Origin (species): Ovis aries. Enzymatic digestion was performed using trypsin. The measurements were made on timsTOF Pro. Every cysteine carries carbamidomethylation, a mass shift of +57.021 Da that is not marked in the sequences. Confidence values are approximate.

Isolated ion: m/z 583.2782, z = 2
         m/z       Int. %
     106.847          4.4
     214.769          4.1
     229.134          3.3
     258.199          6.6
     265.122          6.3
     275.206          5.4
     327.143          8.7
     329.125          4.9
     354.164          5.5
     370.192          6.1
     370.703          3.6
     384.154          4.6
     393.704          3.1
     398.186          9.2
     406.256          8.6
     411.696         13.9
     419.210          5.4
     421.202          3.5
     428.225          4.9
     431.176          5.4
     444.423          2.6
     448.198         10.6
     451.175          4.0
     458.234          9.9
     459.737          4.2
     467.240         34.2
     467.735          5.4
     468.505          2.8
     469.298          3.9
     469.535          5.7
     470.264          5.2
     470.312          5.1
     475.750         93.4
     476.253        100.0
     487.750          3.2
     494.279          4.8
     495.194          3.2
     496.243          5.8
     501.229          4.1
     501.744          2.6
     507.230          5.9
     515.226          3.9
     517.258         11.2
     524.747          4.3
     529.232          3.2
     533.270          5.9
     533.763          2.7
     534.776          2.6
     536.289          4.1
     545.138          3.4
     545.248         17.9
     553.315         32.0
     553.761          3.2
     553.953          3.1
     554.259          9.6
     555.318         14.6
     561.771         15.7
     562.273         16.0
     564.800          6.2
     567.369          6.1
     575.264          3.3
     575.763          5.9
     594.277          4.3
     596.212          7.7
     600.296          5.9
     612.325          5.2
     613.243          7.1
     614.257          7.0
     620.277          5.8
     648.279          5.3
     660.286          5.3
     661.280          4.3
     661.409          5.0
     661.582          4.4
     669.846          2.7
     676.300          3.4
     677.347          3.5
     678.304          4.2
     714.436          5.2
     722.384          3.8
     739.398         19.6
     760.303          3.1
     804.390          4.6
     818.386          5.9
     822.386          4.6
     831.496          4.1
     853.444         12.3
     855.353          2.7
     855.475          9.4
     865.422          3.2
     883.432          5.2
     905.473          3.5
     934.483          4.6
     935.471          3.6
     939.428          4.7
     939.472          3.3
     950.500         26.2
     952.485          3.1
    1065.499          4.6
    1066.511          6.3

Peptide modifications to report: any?
Yes, as follows: carbamylation on the N-terminus.

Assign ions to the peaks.
m/z 275.206: y2 +KK
m/z 406.256: y3 +M
m/z 553.315: y4 +F
m/z 739.398: y5 +W
m/z 853.444: y6 +N
m/z 950.500: y7 +P
m/z 475.750: y7^2
m/z 1065.499: y8 +D
m/z 533.270: y8^2
m/z 613.243: b5
m/z 760.303: b6 +F
m/z 536.289: y4-NH3
m/z 722.384: y5-NH3
m/z 467.240: y7-NH3^2
m/z 524.747: y8-NH3^2
m/z 596.212: b5-NH3
m/z 398.186: int PNW
m/z 448.198: int NWF
m/z 545.248: int PNWF
m/z 804.390: int PNWFMK
m/z 476.253: y7^2 iso1

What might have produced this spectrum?
(+43.01)-GDPNWFMKK 0.85

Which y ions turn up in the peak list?
y2, y3, y4, y5, y6, y7 and y8.

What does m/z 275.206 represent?
m/z 275.206 represents y2, namely the last 2 residues (KK), charge 1+.

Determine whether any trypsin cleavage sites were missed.
1 in total, after K8.

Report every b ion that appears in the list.
b5 and b6.